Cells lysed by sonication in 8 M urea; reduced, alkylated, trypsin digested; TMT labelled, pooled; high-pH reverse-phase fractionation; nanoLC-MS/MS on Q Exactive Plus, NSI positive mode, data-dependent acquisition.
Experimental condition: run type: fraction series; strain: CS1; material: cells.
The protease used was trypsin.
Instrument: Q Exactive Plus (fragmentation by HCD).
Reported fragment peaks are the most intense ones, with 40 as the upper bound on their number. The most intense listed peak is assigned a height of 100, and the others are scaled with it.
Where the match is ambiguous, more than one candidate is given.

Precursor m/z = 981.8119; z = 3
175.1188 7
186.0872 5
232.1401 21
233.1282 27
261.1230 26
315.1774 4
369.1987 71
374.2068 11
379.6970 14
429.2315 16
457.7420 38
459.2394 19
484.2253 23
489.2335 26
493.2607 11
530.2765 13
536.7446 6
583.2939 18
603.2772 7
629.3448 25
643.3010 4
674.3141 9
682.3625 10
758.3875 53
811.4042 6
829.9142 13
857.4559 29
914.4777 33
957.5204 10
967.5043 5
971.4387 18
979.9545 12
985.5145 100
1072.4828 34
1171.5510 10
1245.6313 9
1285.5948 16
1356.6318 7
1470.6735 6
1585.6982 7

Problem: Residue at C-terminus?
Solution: That is arginine (R).

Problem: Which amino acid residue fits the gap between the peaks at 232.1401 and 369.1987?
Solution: With a residue mass of 137.0589, histidine (H) matches the gap of 137.0586.

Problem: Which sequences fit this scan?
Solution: [+229.1629]-GGDAVEVGAPYLDNANVTC[+57.0215]EVVDHGR
Match confidence: high, 99%

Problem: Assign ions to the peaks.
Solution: 985.5145 = b9, 369.1987 = y3, 758.3875 = b6, 1072.4828 = y9, 914.4777 = b8, 857.4559 = b7, 233.1282 = int PY-CO, 261.1230 = int PY, 489.2335 = int PYLD, 629.3448 = b5, 484.2253 = y4, 232.1401 = y2, 459.2394 = b3, 971.4387 = y8, 583.2939 = y5, 1285.5948 = y11, 530.2765 = b4, 979.9545 = y17 2+, 374.2068 = int PYL, 1171.5510 = y10, 682.3625 = y6, 957.5204 = a9, 1245.6313 = b11, 674.3141 = int PYLDNA, 1585.6982 = y14, 603.2772 = int PYLDN, 175.1188 = y1, 1356.6318 = y12, 536.7446 = y9 2+, 811.4042 = y7, 1470.6735 = y13, 186.0872 = int NA, 967.5043 = b9-H2O, 643.3010 = y11 2+

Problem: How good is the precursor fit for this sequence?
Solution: The computed m/z is 981.8083; the error is therefore +3.6 ppm.